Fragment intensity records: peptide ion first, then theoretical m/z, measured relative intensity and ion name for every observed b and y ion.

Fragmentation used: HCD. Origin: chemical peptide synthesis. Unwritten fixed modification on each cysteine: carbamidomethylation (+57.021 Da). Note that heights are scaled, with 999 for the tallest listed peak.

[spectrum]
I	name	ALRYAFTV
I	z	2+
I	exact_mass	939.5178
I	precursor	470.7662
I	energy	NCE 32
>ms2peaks
'118.09' '450' "y1+"
'185.13' '30' "b2+"
'219.13' '509' "y2+"
'288.17' '20' "b5++"
'341.23' '180' "b3+"
'361.70' '10' "b6++"
'412.23' '80' "b7++"
'504.29' '130' "b4+"
'575.33' '589' "b5+"
'722.40' '999' "b6+"
'756.40' '70' "y6+"
'823.45' '320' "b7+"
'869.49' '20' "y7+"

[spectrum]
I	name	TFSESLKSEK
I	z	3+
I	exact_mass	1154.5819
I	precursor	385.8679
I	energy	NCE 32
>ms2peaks
'147.11' '340' "y1+"
'249.12' '120' "b2+"
'276.16' '60' "y2+"
'346.20' '200' "y6++"
'363.19' '639' "y3+"
'410.72' '80' "y7++"
'454.24' '440' "y8++"
'491.28' '460' "y4+"
'527.77' '100' "y9++"
'604.37' '240' "y5+"
'691.40' '999' "y6+"
'820.44' '220' "y7+"
'907.47' '280' "y8+"

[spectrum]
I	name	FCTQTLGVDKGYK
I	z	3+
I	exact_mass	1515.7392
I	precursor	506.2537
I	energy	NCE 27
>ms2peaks
'147.11' '50' "y1+"
'248.15' '40' "y4++"
'308.11' '300' "b2+"
'310.18' '10' "y2+"
'355.20' '30' "y6++"
'367.20' '50' "y3+"
'383.71' '120' "y7++"
'409.15' '30' "b3+"
'440.25' '50' "y8++"
'490.77' '80' "y9++"
'495.29' '70' "y4+"
'537.21' '40' "b4+"
'554.80' '80' "y10++"
'605.33' '999' "y11++"
'610.32' '130' "y5+"
'638.26' '120' "b5+"
'685.34' '509' "y12++"
'709.39' '40' "y6+"
'766.41' '400' "y7+"
'808.37' '10' "b7+"
'879.49' '80' "y8+"
'980.54' '110' "y9+"

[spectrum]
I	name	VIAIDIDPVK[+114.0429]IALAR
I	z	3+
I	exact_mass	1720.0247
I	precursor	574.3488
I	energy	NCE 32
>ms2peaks
'175.12' '70' "y1+"
'213.16' '509' "b2+"
'246.16' '100' "y2+"
'284.20' '230' "b3+"
'359.24' '130' "y3+"
'393.25' '70' "y6++"
'397.28' '20' "b4+"
'430.28' '310' "y4+"
'442.79' '30' "y7++"
'491.31' '999' "y8++"
'512.31' '40' "b5+"
'543.36' '350' "y5+"
'548.83' '180' "y9++"
'605.37' '50' "y10++"
'625.39' '10' "b6+"
'662.88' '100' "y11++"
'719.42' '50' "y12++"
'740.42' '30' "b7+"
'754.94' '90' "y13++"
'785.50' '230' "y6+"
'811.49' '10' "y14++"
'884.57' '60' "y7+"
'981.62' '599' "y8+"
'1096.65' '340' "y9+"
'1209.73' '50' "y10+"
'1324.76' '100' "y11+"

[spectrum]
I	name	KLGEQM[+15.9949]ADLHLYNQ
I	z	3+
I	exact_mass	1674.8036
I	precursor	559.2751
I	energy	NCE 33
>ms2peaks
'147.08' '819' "y1+"
'242.19' '100' "b2+"
'261.12' '100' "y2+"
'278.66' '110' "b5++"
'299.21' '40' "b3+"
'352.18' '200' "b6++"
'428.25' '100' "b4+"
'445.21' '20' "b8++"
'501.75' '10' "b9++"
'570.28' '999' "b10++"
'626.82' '440' "b11++"
'703.34' '80' "b6+"
'708.35' '170' "b12++"
'765.37' '220' "b13++"
'774.38' '160' "b7+"
'787.41' '20' "y6+"
'889.41' '130' "b8+"
'973.47' '10' "y8+"
'1002.49' '180' "b9+"
'1139.55' '40' "b10+"

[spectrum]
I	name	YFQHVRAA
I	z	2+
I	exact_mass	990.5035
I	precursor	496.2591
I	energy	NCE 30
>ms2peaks
'161.09' '10' "y2+"
'277.16' '170' "y5++"
'311.14' '250' "b2+"
'317.19' '270' "y3+"
'341.19' '180' "y6++"
'414.73' '579' "y7++"
'416.22' '90' "b6++"
'416.26' '360' "y4+"
'439.20' '90' "b3+"
'451.74' '60' "b7++"
'553.32' '999' "y5+"
'576.26' '80' "b4+"
'675.32' '50' "b5+"
'681.38' '999' "y6+"
'828.45' '220' "y7+"

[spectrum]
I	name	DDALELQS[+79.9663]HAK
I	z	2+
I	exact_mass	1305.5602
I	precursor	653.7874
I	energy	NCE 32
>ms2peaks
'147.11' '70' "y1+"
'218.15' '50' "y2+"
'231.06' '669' "b2+"
'302.10' '999' "b3+"
'355.21' '110' "y3+"
'382.18' '30' "y6++"
'415.18' '160' "b4+"
'503.24' '80' "y8++"
'522.21' '110' "y4+"
'538.76' '40' "y9++"
'544.22' '120' "b5+"
'650.27' '40' "y5+"
'763.35' '210' "y6+"
'892.39' '180' "y7+"
'1005.48' '90' "y8+"

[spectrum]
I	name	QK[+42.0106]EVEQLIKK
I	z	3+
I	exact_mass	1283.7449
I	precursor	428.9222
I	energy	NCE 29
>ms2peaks
'147.11' '230' "y1+"
'251.19' '70' "y4++"
'275.21' '420' "y2+"
'299.17' '110' "b2+"
'315.22' '40' "y5++"
'328.67' '40' "b5++"
'379.74' '60' "y6++"
'388.29' '320' "y3+"
'428.21' '130' "b3+"
'429.28' '999' "y7++"
'493.80' '140' "y8++"
'501.38' '340' "y4+"
'527.28' '170' "b4+"
'569.83' '50' "b9++"
'578.85' '50' "y9++"
'629.43' '150' "y5+"
'656.33' '90' "b5+"
'758.48' '150' "y6+"
'784.38' '40' "b6+"

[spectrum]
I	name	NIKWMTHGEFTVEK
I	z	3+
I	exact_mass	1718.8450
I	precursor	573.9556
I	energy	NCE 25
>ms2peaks
'147.11' '200' "y1+"
'228.13' '200' "b2+"
'456.23' '133' "b7++"
'473.74' '200' "y8++"
'673.32' '67' "b11++"
'682.82' '466' "y11++"
'746.87' '999' "y12++"
'787.38' '133' "b13++"
'803.41' '133' "y13++"
'809.40' '266' "y7+"